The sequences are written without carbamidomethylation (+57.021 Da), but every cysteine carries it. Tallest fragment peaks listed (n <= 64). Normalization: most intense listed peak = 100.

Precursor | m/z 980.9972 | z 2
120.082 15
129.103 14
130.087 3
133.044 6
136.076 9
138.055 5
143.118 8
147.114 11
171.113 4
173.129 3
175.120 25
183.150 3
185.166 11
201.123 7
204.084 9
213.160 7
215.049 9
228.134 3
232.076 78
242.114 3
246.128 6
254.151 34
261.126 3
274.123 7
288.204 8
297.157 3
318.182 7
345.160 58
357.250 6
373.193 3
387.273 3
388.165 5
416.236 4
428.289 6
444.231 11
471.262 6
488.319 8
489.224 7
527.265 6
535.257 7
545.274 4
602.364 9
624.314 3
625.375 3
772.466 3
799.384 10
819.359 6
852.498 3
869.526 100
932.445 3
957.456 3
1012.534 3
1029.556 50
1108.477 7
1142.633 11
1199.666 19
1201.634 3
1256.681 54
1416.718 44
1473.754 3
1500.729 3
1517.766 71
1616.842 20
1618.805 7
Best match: ACIVTCGGLCPGLNTVIR
Probability: 0.70
Other candidates: ACIVTCGGLCPGINTVIR (0.25)
The sequence fits with Ile and with Leu.
Annotated peaks for the leading candidate:
120.082 15 ?
129.103 14 ?
130.087 3 ?
133.044 6 imm(C(cam))
136.076 9 ?
138.055 5 ?
143.118 8 int(GL-CO)
147.114 11 ?
171.113 4 int(GL)
173.129 3 int(VT-CO)
175.120 25 y1
183.150 3 ?
185.166 11 int(IV-CO)
201.123 7 int(VT)
204.084 9 a2
213.160 7 int(IV)
215.049 9 ?
228.134 3 int(LN)
232.076 78 b2
242.114 3 ?
246.128 6 int(CI-CO)
254.151 34 ?
261.126 3 ?
274.123 7 int(CI)
288.204 8 y2
297.157 3 ?
318.182 7 ?
345.160 58 b3
357.250 6 ?
373.193 3 int(CIV)
387.273 3 y3
388.165 5 int(CGGL)
416.236 4 a4
428.289 6 ?
444.231 11 b4
471.262 6 ?
488.319 8 y4
489.224 7 ?
527.265 6 b5-H2O
535.257 7 ?
545.274 4 b5
602.364 9 y5
624.314 3 ?
625.375 3 ?
772.466 3 y7
799.384 10 ?
819.359 6 b8
852.498 3 y8-NH3
869.526 100 y8
932.445 3 b9
957.456 3 ?
1012.534 3 y9-NH3
1029.556 50 y9
1108.477 7 ?
1142.633 11 y10
1199.666 19 y11
1201.634 3 ?
1256.681 54 y12
1416.718 44 y13
1473.754 3 ?
1500.729 3 y14-NH3
1517.766 71 y14
1616.842 20 y15
1618.805 7 ?

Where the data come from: The sample was prepared from Arabidopsis thaliana. Recorded for this sample: strain: Col-0; genotype: wild type; material: seedlings (cotyledons); treatment: lincomycin; time: 6 days after sowing; extract: soluble protein fraction. Protein digestion was performed with trypsin. Run on Q Exactive.